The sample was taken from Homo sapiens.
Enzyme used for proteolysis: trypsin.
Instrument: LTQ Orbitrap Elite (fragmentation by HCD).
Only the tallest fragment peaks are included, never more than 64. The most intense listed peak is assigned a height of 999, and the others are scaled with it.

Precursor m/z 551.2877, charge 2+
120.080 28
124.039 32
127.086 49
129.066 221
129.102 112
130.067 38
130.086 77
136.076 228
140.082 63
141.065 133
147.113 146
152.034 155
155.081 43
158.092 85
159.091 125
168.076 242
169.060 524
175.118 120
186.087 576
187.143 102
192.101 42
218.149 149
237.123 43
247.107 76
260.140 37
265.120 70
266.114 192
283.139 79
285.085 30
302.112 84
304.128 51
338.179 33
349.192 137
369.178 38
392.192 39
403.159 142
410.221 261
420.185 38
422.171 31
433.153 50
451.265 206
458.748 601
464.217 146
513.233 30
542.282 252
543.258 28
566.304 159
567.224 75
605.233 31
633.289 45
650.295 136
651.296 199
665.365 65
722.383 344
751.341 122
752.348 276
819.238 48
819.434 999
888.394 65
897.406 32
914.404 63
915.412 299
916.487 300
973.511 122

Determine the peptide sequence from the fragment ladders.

At charge 2+, a precursor m/z of 551.2877 gives a neutral mass of 1100.561 Da.

The y series is read from the C-terminus and starts from water plus a proton (19.018):
y1 175.118: +156.100 = R
y2 338.179: +163.061 = Y
y3 451.265: +113.086 = L/I
y5 665.365: +214.100 = a gap (could be D + V, in either order)
y6 722.383: +57.018 = G
y7 819.434: +97.051 = P
y8 916.487: +97.053 = P
y9 973.511: +57.024 = G
From the last y ion to the whole peptide (MH+): 128.06 = Q

The b ladder begins at 1.007 (a proton) and is read from the N-terminus:
b2 186.087: +185.080 = a gap (could be A + N, or G + Q, in either order)
b3 283.139: +97.052 = P

Combined: QGPPG[214.100]LYR. These steps give only the mass of each gap. I and L are not distinguished.

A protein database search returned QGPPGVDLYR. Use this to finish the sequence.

214.100: VD, 214.095 by calculation
Peptide mass: 1100.561 Da (calculated).

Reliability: confident
Ion assignments:
127.09: int. GP-CO
136.08: Y immonium
155.08: int. GP
158.09: a(2)
168.08: b(2)-H2O
169.06: b(2)-NH3
175.12: y(1)
186.09: b(2)
266.11: b(3)-NH3
283.14: b(3)
338.18: y(2)
369.18: int. PGVD
410.22: y(7)++
420.19: b(5)-NH3
451.27: y(3)
458.75: y(8)++
542.28: parent-H2O++
633.29: b(7)-H2O
665.37: y(5)
722.38: y(6)
819.43: y(7)
916.49: y(8)
973.51: y(9)